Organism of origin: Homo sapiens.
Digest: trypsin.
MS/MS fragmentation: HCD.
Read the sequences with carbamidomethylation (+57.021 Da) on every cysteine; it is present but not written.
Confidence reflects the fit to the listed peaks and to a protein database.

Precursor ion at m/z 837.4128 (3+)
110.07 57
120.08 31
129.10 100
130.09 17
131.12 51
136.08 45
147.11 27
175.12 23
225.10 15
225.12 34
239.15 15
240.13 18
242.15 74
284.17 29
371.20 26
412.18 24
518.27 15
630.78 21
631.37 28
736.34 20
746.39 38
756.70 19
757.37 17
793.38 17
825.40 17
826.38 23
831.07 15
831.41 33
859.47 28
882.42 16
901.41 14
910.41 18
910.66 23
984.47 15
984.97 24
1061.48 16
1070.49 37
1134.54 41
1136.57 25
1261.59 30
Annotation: 110.07 -> imm. H, 120.08 -> imm. F, 129.10 -> y1-H2O, 130.09 -> y1-NH3, 136.08 -> imm. Y, 147.11 -> y1, 225.10 -> SH internal, 225.12 -> b2-NH3, 242.15 -> b2, 284.17 -> y2, 371.20 -> y3, 518.27 -> y4, 746.39 -> y6, 756.70 -> y19^3, 831.07 -> prec-H2O^3, 831.41 -> prec-NH3^3, 859.47 -> y7, 882.42 -> b15^2, 984.47 -> y16^2, 984.97 -> y16^2 13C, 1061.48 -> y18-H2O^2, 1070.49 -> y18^2, 1134.54 -> y19^2, 1136.57 -> y9
Hits:
  IQKGDSKKDDEENYLDLFSHK isolated at M+1, strong
Modified residues: none
Formula: C109H169N29O39
Calculated mass: 2508.2132 Da
Explained intensity: 68%
Protein's organism: Homo sapiens
Observed mass: 2509.217 Da (M+1 peak)
Order not shown by the fragments: I1-Q2, G4-D5, S6-E12, N13-Y14, D16-L17